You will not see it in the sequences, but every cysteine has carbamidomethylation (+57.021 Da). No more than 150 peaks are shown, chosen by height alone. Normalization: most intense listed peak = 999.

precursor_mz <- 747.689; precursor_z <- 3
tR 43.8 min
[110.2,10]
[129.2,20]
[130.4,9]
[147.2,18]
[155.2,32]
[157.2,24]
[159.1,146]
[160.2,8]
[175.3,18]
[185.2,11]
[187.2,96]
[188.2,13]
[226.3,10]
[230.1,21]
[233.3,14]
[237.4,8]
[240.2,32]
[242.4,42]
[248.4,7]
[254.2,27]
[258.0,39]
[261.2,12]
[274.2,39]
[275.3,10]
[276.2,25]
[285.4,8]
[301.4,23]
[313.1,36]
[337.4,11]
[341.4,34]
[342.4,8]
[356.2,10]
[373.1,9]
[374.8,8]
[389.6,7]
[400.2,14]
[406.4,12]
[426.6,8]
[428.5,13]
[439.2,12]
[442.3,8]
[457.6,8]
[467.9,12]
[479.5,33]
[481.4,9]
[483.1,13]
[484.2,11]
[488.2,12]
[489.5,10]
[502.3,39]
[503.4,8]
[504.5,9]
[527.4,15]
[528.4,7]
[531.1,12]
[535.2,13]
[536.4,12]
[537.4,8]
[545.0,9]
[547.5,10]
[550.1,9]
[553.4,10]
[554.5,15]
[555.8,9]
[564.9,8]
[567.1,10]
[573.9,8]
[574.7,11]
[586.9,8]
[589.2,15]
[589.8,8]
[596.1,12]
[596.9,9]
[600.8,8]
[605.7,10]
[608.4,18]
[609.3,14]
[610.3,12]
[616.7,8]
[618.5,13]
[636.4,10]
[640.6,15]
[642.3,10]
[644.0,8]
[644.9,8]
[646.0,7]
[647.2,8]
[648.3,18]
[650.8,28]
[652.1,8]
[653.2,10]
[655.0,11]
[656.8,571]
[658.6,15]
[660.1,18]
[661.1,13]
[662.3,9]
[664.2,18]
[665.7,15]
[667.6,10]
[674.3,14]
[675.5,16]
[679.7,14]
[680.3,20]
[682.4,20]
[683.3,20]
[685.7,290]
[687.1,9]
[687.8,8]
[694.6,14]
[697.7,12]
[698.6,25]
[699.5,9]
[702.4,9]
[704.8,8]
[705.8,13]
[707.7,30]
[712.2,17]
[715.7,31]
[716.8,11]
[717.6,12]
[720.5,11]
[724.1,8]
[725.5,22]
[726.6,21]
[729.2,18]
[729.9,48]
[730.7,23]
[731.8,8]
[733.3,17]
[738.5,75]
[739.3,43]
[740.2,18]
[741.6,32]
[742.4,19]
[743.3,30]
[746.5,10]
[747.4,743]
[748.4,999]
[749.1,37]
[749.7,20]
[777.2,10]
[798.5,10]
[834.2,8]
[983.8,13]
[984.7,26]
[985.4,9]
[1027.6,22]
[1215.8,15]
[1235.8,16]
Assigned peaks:
| m/z | ion |
|---|---|
| 147.2 | y1 +K |
| 276.2 | y2 +E |
| 502.3 | y4 +PE |
| 608.4 | y10++ |
| 656.8 | y18+++ |
| 1027.6 | y19++ +S |
| 685.7 | y19+++ |
| 187.2 | b2 +SV |
| 274.2 | b3 +S |
| 527.4 | b6 +PGV |
| 738.5 | b8-H2O |
| 159.1 | a2 |
| 503.4 | y4 isotope |
| 739.3 | b8-H2O isotope |
Proposed sequence: SVSPGVTQAVVEEHCASPEEK isolated at M+1
Confidence: 0.90
Modifications: only the fixed ones | Calculated mass: 2239.0427 Da | Protein: Microtubule-associated protein 1B (Map1b, P14873) | Residues: 1291-1311 | Order taken from the database: S1-V2, P4-V6, T7-V11, E12-S17, P18-E19

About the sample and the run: Organism of origin: Mus musculus. The sample: material: retina; genotype: RhoP23H/WT heterozygous; health: retinitis pigmentosa model (autosomal dominant). Proteins were digested with trypsin. The spectra come from Orbitrap Fusion Lumos, and fragmentation was by HCD. MS2 resolution: low (0.5 m/z tolerance).